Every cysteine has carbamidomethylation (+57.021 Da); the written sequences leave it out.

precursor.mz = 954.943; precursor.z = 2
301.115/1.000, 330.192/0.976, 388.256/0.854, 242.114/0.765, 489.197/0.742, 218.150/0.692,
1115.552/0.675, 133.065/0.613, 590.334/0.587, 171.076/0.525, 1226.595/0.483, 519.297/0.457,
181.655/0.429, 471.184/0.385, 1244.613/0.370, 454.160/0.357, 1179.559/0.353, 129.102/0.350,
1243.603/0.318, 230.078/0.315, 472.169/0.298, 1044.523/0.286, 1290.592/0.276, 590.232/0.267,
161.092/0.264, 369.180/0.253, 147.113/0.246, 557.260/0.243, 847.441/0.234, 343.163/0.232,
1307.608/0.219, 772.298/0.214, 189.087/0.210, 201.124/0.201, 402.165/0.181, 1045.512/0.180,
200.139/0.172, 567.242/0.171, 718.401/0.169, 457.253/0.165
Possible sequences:
  STANDIQANM(+15.99)EQAMGIAK - almost certain
PTMs: oxidation on M10
Formula: C76H129N23O30S2
Bonds covered: 11 of 17
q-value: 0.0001
Protein's organism: Mycobacterium tuberculosis
Labelled peaks: 129.10 [y_1-H2O] | 147.11 [y_1] | 161.09 [a_2] | 171.08 [b_2-H2O] | 189.09 [b_2] | 200.14 [y_2-H2O] | 201.12 [y_2-NH3] | 218.15 [y_2] | 230.08 [internal-ND] | 242.11 [b_3-H2O] | 301.12 [internal-AND] | 343.16 [internal-NDI] | 388.26 [y_4] | 402.17 [internal-TAND] | 471.18 [b_5-H2O] | 472.17 [b_5-NH3] | 489.20 [b_5] | 519.30 [y_5] | 590.33 [y_6] | 718.40 [y_7] | 847.44 [y_8] | 1044.52 [y_10-CH4SO] | 1115.55 [y_11-CH4SO] | 1179.56 [y_11] | 1290.59 [y_12-NH3] | 1307.61 [y_12]

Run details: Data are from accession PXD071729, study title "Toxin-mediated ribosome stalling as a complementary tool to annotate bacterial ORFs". The analysed material came from Mycobacterium tuberculosis H37Rv. Proteins were subjected to digestion with trypsin. Analysis was carried out on Orbitrap Eclipse.